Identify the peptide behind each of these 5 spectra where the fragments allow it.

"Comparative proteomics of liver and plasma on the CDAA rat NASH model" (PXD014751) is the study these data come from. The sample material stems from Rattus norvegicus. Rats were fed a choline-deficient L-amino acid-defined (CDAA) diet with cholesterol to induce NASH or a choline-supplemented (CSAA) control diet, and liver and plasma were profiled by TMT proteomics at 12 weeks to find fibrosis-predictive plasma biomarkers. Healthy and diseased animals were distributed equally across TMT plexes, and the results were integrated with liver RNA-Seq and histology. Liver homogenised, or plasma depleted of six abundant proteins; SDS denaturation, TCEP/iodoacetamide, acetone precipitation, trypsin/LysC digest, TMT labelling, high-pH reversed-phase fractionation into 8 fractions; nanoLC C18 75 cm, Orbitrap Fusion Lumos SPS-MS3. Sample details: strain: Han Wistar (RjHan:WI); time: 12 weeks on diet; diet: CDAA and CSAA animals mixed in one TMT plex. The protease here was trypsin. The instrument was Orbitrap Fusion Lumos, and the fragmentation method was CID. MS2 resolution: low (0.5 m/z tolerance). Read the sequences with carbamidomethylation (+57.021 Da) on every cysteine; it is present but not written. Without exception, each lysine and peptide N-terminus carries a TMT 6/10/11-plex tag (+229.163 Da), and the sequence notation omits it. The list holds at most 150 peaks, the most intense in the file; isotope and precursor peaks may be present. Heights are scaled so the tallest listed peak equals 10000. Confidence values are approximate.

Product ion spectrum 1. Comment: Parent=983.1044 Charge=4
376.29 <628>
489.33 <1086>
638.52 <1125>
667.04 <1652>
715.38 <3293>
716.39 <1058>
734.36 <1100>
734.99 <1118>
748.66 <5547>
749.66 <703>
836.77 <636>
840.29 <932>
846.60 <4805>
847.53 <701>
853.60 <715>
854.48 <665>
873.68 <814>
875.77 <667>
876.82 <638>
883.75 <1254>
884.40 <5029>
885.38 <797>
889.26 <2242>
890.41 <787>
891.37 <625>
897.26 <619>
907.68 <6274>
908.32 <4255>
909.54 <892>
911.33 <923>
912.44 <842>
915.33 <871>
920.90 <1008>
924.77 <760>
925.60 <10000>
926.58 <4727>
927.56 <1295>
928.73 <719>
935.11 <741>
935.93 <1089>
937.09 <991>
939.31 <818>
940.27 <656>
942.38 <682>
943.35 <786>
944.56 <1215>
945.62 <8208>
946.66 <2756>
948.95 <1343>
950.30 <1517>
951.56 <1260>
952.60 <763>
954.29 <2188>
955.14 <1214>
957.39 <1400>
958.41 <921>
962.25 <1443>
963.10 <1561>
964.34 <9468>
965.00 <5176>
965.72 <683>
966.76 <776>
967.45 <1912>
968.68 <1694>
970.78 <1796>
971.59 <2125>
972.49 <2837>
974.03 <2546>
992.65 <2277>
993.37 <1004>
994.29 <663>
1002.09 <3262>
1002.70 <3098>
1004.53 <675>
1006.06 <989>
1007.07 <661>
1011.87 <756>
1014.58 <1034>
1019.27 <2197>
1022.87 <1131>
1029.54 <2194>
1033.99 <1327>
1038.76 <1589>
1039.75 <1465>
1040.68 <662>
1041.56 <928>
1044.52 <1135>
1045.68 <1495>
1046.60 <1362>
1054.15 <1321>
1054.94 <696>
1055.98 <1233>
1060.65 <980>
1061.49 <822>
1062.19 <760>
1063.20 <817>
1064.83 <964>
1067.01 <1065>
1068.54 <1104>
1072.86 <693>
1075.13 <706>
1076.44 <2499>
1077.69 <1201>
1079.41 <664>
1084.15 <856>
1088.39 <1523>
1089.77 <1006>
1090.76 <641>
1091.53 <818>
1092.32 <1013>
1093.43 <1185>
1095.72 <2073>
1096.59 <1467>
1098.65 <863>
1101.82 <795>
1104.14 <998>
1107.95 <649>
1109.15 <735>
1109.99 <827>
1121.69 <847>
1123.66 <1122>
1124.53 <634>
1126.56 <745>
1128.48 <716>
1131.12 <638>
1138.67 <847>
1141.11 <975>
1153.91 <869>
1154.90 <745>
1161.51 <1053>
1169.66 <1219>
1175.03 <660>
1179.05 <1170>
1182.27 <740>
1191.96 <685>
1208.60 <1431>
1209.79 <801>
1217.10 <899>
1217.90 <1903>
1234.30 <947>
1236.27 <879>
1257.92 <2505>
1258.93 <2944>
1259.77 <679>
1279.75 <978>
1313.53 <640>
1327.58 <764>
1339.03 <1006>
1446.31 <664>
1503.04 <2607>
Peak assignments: 489.33: y2; 715.38: y4; 925.60: y6; 1038.76: y7; 1095.72: y8; 1279.75: y10; 875.77: y12^2+; 1327.58: y21^2+; 638.52: b9^2+; 667.04: b10^2+; 748.66: b11^2+; 853.60: b13^2+; 889.26: b14^2+; 1019.27: b16^2+; 846.60: b19^3+; 945.62: b22^3+; 964.34: b23^3+; 1002.09: b24^3+; 907.68: b21^3+ or y6-H2O; 716.39: y4 iso1; 926.58: y6 iso1; 1096.59: y8 iso1
Candidate: SSALASKATGYPLAFIAAKIALGIPLPEIK as its M+1 isotope
Reliability: 0.99
Cleavages seen: 14 of 29 | Organism: Rattus norvegicus

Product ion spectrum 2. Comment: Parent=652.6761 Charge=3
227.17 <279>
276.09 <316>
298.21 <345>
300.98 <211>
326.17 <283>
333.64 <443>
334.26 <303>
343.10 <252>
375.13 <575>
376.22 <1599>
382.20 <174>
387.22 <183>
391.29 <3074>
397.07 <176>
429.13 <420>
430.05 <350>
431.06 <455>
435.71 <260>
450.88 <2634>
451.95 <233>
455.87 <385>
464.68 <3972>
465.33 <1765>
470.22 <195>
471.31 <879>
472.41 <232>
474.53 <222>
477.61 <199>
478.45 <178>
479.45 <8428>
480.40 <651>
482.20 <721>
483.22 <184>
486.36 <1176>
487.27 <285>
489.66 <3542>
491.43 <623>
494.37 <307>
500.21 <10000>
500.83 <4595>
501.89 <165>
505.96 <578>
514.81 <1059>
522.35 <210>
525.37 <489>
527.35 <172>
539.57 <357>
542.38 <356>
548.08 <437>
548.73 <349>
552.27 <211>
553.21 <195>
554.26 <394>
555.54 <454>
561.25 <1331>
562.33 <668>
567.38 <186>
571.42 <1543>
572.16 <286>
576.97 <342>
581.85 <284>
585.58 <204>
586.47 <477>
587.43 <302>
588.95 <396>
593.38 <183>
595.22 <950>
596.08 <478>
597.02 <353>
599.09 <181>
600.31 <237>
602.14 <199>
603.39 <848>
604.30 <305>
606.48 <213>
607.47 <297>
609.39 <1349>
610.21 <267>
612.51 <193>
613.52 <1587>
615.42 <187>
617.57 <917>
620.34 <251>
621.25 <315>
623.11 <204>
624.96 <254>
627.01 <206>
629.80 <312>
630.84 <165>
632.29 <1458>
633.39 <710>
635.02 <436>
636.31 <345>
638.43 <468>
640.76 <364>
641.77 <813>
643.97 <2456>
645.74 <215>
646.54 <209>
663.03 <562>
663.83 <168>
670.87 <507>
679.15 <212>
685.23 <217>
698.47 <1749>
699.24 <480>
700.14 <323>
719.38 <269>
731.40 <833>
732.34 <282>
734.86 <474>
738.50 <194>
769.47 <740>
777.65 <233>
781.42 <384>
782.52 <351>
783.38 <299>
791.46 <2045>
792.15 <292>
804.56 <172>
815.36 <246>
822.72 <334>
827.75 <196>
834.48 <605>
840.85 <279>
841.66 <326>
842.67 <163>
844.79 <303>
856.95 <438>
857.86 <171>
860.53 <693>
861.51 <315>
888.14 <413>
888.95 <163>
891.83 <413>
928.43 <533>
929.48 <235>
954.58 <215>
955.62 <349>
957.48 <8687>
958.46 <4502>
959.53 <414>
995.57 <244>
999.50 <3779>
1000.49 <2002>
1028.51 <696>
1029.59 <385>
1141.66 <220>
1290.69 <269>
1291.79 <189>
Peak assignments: 276.09: y2; 375.13: y3; 561.25: y4; 632.29: y5; 731.40: y6; 957.48: y8; 479.45: y8^2+; 1028.51: y9; 514.81: y9^2+; 1290.69: y11; 645.74: y11^2+; 482.20: b2; 595.22: b3; 781.42: b5; 391.29: b5^2+; 928.43: b6; 464.68: b6^2+; 999.50: b7; 500.21: b7^2+; 613.52: b9^2+; 698.47: b11^2+; 791.46: b12^2+; 483.22: b2 iso1; 596.08: b3 iso1; 633.39: y5 iso1; 732.34: y6 iso1; 929.48: b6 iso1; 958.46: y8 iso1; 1000.49: b7 iso1; 1029.59: y9 iso1; 1291.79: y11 iso1
Candidate: N[Deamidated]HIADFAPEVAWVTR
Reliability: 0.98
Cleavages seen: 11 of 14

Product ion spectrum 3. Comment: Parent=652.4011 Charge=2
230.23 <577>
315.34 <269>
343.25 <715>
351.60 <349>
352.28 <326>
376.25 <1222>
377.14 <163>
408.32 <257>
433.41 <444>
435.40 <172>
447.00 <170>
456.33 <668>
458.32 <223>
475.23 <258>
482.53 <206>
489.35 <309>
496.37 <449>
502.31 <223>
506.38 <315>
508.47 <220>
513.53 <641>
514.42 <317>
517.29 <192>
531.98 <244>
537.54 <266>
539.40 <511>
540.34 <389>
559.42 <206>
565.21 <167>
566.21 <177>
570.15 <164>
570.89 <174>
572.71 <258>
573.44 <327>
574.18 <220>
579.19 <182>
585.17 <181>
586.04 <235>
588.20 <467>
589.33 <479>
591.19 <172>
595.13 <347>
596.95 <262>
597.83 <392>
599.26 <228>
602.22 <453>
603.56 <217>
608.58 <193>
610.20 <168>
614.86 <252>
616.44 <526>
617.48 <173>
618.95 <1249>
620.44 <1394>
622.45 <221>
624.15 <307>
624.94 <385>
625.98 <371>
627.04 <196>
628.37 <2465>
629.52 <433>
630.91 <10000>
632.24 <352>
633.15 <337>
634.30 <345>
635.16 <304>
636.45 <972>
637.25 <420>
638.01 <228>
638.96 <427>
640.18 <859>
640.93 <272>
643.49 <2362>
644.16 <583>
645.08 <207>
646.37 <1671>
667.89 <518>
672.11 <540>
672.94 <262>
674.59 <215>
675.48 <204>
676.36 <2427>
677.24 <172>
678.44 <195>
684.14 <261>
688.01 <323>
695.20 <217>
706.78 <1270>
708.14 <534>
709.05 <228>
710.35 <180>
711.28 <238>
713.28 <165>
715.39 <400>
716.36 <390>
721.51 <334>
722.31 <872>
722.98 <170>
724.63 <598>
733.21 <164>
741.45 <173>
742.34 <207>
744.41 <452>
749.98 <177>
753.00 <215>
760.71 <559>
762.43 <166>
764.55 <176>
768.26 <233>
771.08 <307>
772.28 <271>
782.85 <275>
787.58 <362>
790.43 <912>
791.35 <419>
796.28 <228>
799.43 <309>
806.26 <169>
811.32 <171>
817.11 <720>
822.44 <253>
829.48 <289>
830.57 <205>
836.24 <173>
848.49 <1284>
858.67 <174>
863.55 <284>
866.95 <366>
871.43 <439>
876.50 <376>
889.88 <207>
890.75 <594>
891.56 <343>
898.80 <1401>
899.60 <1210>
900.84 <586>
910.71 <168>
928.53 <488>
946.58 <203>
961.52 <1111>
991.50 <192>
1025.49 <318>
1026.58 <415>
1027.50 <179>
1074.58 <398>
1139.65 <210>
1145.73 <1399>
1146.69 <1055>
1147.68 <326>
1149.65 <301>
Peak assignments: 376.25: y1; 589.33: y4; 676.36: y5; 848.49: y7; 961.52: y8; 343.25: b1; 456.33: b2; 628.37: b4; 715.39: b5; 871.43: b7; 928.53: b8; 315.34: a1; 643.49: parent-H2O^2+; 377.14: y1 iso1; 629.52: b4 iso1; 677.24: y5 iso1
Candidate: LIGDSGVGK
Reliability: 0.45
Runners-up: ILGDSGVGK, probability 0.45

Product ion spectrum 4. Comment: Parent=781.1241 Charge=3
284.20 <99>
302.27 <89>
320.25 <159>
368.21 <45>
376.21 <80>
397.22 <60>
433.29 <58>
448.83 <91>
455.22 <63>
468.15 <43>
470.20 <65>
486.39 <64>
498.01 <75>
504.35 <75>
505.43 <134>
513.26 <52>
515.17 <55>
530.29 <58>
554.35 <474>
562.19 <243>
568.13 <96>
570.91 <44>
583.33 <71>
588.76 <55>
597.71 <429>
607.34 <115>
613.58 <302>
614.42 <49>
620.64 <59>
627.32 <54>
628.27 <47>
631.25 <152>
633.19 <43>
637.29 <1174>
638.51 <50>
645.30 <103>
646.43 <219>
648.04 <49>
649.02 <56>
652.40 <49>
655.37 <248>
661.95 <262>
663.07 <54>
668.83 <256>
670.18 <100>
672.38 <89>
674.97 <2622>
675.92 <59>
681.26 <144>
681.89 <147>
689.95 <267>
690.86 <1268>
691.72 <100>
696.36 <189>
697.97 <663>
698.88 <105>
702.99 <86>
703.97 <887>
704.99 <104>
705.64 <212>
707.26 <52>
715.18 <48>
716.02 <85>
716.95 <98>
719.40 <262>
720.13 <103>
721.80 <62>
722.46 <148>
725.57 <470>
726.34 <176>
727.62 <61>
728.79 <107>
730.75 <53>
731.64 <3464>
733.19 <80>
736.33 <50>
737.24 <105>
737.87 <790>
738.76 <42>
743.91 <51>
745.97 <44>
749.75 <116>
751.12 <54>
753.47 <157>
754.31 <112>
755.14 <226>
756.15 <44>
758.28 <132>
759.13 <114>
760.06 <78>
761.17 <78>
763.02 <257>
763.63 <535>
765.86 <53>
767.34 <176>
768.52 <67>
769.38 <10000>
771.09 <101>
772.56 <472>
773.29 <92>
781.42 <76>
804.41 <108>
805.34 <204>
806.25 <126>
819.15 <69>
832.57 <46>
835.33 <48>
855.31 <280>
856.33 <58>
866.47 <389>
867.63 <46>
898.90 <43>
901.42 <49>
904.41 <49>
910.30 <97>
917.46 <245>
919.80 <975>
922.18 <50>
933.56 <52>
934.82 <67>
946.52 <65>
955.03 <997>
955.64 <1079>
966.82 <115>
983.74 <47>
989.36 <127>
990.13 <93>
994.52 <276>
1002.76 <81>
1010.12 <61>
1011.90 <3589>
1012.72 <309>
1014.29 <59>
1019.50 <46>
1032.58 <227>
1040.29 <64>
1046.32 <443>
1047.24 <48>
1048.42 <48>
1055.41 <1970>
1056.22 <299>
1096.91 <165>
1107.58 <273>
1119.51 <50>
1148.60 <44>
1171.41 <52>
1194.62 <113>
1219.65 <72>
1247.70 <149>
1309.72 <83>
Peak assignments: 805.34: y8; 562.19: b6^2+; 597.71: b7^2+; 661.95: b8^2+; 719.40: b9^2+; 855.31: b12^2+; 919.80: b13^2+; 955.03: b14^2+; 1011.90: b15^2+; 1055.41: b16^2+; 769.38: b10^2+ or a3; 806.25: y8 iso1
Candidate: KPLVIIAEDVDGEALSTL
Reliability: 0.99
Cleavages seen: 10 of 17

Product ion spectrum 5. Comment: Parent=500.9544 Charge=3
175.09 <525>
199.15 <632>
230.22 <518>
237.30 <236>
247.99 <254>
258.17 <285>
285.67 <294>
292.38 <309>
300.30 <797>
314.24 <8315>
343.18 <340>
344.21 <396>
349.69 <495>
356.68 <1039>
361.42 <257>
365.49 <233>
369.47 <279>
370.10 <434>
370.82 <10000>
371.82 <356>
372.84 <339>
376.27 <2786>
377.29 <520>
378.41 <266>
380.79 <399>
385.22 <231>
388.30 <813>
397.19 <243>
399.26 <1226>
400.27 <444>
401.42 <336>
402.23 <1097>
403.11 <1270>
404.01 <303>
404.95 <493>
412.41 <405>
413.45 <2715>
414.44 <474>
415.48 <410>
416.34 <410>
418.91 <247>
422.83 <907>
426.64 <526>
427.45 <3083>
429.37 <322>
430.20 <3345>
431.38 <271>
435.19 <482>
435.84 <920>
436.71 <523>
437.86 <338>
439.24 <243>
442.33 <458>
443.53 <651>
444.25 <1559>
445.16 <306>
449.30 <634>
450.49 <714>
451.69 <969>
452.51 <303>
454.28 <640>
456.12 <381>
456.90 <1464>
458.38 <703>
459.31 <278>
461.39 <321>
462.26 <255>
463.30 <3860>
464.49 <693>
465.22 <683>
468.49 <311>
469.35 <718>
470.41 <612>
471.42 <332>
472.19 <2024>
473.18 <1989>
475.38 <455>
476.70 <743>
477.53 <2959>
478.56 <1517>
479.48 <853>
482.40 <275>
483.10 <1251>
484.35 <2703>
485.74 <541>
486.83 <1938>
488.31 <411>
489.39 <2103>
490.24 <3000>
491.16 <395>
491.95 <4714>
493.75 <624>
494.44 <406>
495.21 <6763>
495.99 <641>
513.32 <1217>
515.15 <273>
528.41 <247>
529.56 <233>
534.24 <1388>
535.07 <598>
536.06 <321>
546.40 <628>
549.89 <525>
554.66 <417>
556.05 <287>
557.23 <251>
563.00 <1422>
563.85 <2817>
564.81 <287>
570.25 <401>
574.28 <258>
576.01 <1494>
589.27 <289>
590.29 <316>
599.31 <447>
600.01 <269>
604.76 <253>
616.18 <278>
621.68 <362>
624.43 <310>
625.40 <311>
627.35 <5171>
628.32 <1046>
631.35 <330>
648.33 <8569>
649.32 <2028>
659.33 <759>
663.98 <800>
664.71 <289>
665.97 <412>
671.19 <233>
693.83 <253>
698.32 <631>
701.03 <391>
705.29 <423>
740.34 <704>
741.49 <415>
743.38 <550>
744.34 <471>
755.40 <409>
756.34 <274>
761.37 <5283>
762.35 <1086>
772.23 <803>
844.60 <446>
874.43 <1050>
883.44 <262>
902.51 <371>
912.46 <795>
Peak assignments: 175.09: y1; 403.11: y3; 534.24: y4; 648.33: y5; 761.37: y6; 874.43: y7; 563.00: y9^2+; 490.24: b2; 627.35: b3; 314.24: b3^2+; 740.34: b4; 370.82: b4^2+; 427.45: b5^2+; 484.35: b6^2+; 472.19: b2-H2O; 495.21: parent-H2O^3+; 404.01: y3 iso1; 491.16: b2 iso1; 535.07: y4 iso1; 628.32: b3 iso1; 649.32: y5 iso1; 741.49: b4 iso1; 762.35: y6 iso1
Candidate: FLHLINMVER
Reliability: 0.99
Cleavages seen: 8 of 9 | Organism: Rattus norvegicus